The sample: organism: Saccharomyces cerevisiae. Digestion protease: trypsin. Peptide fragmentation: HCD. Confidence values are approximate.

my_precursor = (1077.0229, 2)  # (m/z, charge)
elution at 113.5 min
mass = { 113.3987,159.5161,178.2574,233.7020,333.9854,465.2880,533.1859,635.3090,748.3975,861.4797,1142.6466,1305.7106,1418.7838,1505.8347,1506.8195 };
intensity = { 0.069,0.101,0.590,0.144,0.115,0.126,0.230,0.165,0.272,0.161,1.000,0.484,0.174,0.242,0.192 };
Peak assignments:
y5 635.3090
y6 +L 748.3975
y7 +L 861.4797
y10 +PLA 1142.6466
y11 +Y 1305.7106
y12 +L 1418.7838
y13 +S 1505.8347
Proposed sequence: DSDSNESLYPLALLMDELK (highly likely)
PTMs: none; Calculated monoisotopic mass: 2152.0246 Da; Matched intensity: 61%; Precursor neutral mass: 2152.031 Da; Stretches of unproven order: D1-E6, P10-A12, M15-K19